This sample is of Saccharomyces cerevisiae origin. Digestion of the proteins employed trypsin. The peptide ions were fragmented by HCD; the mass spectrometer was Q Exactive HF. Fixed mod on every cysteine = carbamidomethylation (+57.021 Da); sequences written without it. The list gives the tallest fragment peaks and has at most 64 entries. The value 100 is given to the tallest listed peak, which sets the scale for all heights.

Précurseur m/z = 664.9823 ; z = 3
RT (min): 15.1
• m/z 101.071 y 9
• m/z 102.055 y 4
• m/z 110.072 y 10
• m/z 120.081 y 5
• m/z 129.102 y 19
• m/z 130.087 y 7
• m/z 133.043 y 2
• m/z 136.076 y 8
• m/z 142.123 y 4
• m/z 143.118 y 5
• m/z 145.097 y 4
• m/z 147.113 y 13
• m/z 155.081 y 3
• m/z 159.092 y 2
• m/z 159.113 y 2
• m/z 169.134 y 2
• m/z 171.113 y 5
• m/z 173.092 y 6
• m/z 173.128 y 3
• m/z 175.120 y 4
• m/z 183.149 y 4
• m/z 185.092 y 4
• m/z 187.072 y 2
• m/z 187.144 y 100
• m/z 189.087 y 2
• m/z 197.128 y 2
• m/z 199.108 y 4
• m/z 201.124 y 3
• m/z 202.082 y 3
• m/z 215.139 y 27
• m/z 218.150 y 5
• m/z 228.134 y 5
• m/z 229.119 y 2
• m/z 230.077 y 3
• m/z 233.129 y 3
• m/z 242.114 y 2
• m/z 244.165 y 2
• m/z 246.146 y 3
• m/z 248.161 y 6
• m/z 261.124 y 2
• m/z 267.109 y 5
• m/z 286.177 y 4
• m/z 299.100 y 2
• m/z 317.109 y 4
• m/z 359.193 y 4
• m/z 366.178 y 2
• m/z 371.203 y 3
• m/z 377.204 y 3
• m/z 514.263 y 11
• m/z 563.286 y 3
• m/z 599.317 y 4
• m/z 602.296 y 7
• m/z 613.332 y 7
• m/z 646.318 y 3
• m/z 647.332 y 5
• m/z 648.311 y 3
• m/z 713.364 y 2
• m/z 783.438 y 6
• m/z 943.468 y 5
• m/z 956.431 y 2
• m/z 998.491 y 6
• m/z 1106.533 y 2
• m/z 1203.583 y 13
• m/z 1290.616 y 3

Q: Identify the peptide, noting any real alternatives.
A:
1) TIATSDNSPYCGIVHETK (0.99)

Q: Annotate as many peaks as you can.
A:
102.055	immonium E
110.072	immonium H
129.102	y1-H2O
130.087	y1-NH3
133.043	immonium C(cam)
136.076	immonium Y
143.118	internal-GI-CO
145.097	internal-AT-CO
147.113	y1
155.081	internal-AT-H2O
171.113	internal-GI
173.092	internal-AT
185.092	internal-SP
187.144	a2
189.087	internal-TS
197.128	b2-H2O
202.082	internal-NS
215.139	b2
230.077	internal-DN
233.129	internal-PY-CO
248.161	y2
261.124	internal-PY
267.109	internal-HE
286.177	b3
299.100	internal-SDN-H2O
317.109	internal-SDN
359.193	y3-H2O
366.178	internal-VHE
377.204	y3
514.263	y4
602.296	y10++
613.332	y5
783.438	y7
943.468	y8
1106.533	y9
1203.583	y10
1290.616	y11

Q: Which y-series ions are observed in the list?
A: y1, y2, y3, y4, y5, y7, y8, y9, y10 and y11.

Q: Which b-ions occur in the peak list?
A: b2 and b3.